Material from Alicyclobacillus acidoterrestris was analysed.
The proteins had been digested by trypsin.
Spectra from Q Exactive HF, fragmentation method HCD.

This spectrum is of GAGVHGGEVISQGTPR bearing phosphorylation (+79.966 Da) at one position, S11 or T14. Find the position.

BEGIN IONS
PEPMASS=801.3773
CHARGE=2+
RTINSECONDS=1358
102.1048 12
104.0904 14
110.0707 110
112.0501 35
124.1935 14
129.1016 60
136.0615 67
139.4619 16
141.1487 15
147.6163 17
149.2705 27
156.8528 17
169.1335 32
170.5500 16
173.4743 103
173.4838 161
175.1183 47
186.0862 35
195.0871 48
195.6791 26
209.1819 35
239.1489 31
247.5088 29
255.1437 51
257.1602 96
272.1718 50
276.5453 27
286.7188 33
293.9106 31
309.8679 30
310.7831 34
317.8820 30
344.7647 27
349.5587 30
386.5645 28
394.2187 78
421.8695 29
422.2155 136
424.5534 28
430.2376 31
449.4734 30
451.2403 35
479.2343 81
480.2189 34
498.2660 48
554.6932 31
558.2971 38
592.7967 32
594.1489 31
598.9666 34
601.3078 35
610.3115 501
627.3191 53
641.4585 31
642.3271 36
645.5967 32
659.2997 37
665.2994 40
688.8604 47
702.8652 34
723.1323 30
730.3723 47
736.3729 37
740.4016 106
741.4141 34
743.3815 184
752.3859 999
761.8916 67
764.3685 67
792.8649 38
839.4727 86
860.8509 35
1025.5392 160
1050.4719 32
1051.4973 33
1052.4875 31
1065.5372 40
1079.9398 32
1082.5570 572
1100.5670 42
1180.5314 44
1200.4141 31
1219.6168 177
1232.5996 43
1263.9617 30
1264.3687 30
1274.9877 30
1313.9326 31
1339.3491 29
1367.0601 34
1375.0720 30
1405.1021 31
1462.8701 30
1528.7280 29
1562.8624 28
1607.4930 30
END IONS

Compatible with y4+ at 430.2376 and y5+ at 558.2971: S11. Not compatible: T14. Answer: S11 (GAGVHGGEVIS(+79.97)QGTPR).

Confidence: near certain, 98%
Matched peaks: 110.0707 = H immonium, 175.1183 = y1+, 186.0862 = b3+, 195.0871 = HG internal, 255.1437 = y2-NH3+, 272.1718 = y2+, 394.2187 = a5+, 422.2155 = b5+, 430.2376 = y4+, 451.2403 = a6+, 479.2343 = b6+, 558.2971 = y5+, 610.3115 = y12-H3PO4++, 627.3191 = y6-H3PO4+, 659.2997 = y12++, 665.2994 = b8+, 736.3729 = a9+, 740.4016 = y7-H3PO4+, 752.3859 = parent-H3PO4++, 764.3685 = b9+, 792.8649 = parent-NH3++, 839.4727 = y8-H3PO4+, 1025.5392 = y10-H3PO4+, 1082.5570 = y11-H3PO4+, 1180.5314 = y11+, 1219.6168 = y12-H3PO4+, 1232.5996 = b14-H3PO4+